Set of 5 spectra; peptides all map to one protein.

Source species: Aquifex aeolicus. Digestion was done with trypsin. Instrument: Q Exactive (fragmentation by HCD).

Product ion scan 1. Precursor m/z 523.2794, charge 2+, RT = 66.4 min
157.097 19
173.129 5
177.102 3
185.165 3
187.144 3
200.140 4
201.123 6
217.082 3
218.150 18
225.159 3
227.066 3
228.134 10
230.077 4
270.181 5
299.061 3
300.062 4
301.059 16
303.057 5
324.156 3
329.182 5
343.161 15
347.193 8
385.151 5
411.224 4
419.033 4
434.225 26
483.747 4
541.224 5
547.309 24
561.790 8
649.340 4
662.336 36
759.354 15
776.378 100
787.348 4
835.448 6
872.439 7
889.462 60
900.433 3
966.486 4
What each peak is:
218.150 → y2 +AK
347.193 → y3 +E
434.225 → y4 +S
547.309 → y5 +L
662.336 → y6 +D
776.378 → y7 +N
889.462 → y8 +I
157.097 → b2 +GV
270.181 → b3 +I
200.140 → y2-H2O
201.123 → y2-NH3
329.182 → y3-H2O
759.354 → y7-NH3
872.439 → y8-NH3
217.082 → SE internal
228.134 → IN internal
230.077 → ND internal
343.161 → IND internal
Proposed sequence: GVINDLSEAK (confidence 0.99)

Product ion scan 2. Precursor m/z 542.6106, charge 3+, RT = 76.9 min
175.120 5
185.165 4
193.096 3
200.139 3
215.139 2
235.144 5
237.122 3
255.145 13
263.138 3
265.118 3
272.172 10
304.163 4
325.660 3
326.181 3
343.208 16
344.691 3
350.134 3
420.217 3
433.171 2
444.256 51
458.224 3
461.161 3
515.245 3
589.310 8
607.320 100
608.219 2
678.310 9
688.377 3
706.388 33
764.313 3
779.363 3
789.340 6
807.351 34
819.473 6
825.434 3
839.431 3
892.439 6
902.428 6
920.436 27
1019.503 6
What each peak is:
175.120 → y1 +R
272.172 → y2 +P
343.208 → y3 +A
444.256 → y4 +T
607.320 → y5 +Y
304.163 → y5++
706.388 → y6 +V
819.473 → y7 +I
200.139 → b2 +AK
458.224 → b4 +EE
515.245 → b5 +G
678.310 → b6 +Y
807.351 → b7 +E
920.436 → b8 +I
1019.503 → b9 +V
255.145 → y2-NH3
326.181 → y3-NH3
589.310 → y5-H2O
688.377 → y6-H2O
344.691 → y6-H2O++
789.340 → b7-H2O
902.428 → b8-H2O
892.439 → a8
235.144 → VY-CO internal
237.122 → YT-CO internal
263.138 → VY internal
265.118 → YT internal
350.134 → EGY internal
Proposed sequence: AKEEGYEIVYTAPR (confidence 0.99)

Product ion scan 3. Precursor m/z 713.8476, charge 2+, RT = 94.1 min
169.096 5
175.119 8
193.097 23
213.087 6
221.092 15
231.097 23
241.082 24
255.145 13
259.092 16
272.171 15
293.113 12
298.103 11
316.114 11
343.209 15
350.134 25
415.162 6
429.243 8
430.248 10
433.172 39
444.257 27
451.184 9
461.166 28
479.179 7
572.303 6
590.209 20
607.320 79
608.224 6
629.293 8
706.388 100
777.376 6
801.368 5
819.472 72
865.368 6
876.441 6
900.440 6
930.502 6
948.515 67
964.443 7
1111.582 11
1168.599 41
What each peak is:
175.119 → y1 +R
272.171 → y2 +P
343.209 → y3 +A
444.257 → y4 +T
607.320 → y5 +Y
706.388 → y6 +V
819.472 → y7 +I
948.515 → y8 +E
1111.582 → y9 +Y
1168.599 → y10 +G
259.092 → b2 +EE
316.114 → b3 +G
479.179 → b4 +Y
608.224 → b5 +E
255.145 → y2-NH3
930.502 → y8-H2O
241.082 → b2-H2O
298.103 → b3-H2O
461.166 → b4-H2O
590.209 → b5-H2O
231.097 → a2
451.184 → a4
169.096 → AP internal
193.097 → GY-CO internal
221.092 → GY internal
293.113 → YE internal
350.134 → EGY internal
Proposed sequence: EEGYEIVYTAPR (confidence 0.99)

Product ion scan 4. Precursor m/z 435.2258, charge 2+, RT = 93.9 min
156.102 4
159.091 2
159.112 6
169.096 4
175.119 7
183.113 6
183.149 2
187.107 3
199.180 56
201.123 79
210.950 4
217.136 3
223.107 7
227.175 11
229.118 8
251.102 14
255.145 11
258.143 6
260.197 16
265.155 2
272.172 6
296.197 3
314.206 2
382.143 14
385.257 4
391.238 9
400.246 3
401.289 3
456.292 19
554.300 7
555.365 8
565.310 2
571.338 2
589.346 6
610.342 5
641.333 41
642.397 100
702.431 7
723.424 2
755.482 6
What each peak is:
260.197 → y2 +LK
391.238 → y3 +M
554.300 → y4 +Y
641.333 → y5 +S
229.118 → b2 +DL
201.123 → a2
382.143 → SYM internal
Proposed sequence: DLSYMLK (confidence 0.95)
Likely also present: LISVALPR [z=2] - y1 175.119, b2 227.175, y2 272.172, b3 314.206, y3 385.257, y4 456.292, y5 555.365, y6 642.397, y7 755.482

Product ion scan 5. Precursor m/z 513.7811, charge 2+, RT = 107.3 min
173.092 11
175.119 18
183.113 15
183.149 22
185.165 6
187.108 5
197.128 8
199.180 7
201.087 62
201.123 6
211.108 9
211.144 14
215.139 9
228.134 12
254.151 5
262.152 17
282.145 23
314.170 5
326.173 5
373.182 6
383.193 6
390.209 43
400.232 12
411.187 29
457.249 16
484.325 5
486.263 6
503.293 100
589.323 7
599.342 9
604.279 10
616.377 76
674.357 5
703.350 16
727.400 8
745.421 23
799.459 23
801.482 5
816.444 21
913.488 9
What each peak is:
175.119 → y1 +R
262.152 → y2 +S
390.209 → y3 +Q
503.293 → y4 +I
616.377 → y5 +I
745.421 → y6 +E
211.108 → b2 +(pyro)-QV
282.145 → b3 +A
411.187 → b4 +E
373.182 → y3-NH3
486.263 → y4-NH3
183.113 → a2
254.151 → a3
383.193 → a4
173.092 → AE-CO internal
201.087 → AE internal
314.170 → AEI internal
Proposed sequence: (pyro)-QVAEIIQSR (confidence 0.99)

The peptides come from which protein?
Cell division protein FtsA (ftsA, O66808).

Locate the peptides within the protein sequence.
GVINDLSEAK (43-52), AKEEGYEIVYTAPR (121-134), EEGYEIVYTAPR (123-134), DLSYMLK (243-249), QVAEIIQSR (293-301).

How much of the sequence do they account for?
The covered part amounts to 40 of 416 residues (10%).